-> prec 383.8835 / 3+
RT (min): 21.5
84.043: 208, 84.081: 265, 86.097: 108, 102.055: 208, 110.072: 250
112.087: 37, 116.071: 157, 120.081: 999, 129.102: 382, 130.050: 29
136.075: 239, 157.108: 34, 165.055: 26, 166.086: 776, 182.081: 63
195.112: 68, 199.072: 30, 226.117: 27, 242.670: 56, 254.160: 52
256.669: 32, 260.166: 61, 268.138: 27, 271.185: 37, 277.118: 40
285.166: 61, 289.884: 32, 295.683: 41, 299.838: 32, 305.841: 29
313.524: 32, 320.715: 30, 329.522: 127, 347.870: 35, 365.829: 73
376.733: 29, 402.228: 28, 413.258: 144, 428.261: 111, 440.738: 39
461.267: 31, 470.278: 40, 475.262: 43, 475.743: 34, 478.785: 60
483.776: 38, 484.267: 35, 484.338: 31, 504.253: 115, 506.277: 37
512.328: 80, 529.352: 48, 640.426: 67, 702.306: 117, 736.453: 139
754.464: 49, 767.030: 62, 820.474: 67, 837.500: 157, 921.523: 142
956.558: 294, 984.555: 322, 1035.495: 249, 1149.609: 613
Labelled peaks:
y1 +F 166.09
b2 +RQ 285.17
b3 +K 413.26
b4 +V 512.33
b4²⁺ 256.67
b5 +K 640.43
b5²⁺ 320.72
b6 +N 754.46
b7²⁺ +T 428.26
b8 +E 984.56
y2-H2O 277.12
b2-NH3 268.14
b6-H2O 736.45
b7-H2O 837.50
b8-H2O²⁺ 483.78
b8-NH3²⁺ 484.27
a8 956.56
E-H2O immonium 84.04
K-NH3 immonium 84.08
E immonium 102.06
R-NH3 immonium 112.09
F immonium 120.08
Suggested sequence: RQKVKNTEF, 99%
PTMs: none
Elemental formula: C50H84N16O15
Calculated monoisotopic mass: 1148.6302 Da
Precursor mass error: -1.3 ppm
Bond coverage: 7 of 8
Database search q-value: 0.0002
Protein: Sorting nexin-14 (SNX14, Q9Y5W7)
Position in protein: 209-217
Residues whose order the peaks leave open: R1-Q2

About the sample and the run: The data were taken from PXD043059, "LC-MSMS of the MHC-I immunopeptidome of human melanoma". The origin of the sample is Homo sapiens. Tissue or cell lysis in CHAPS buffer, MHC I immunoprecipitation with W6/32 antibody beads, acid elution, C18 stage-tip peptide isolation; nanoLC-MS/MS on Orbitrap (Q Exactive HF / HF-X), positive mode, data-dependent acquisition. The sample: extract: MHC class I immunoprecipitated peptides. The samples were not digested with a protease.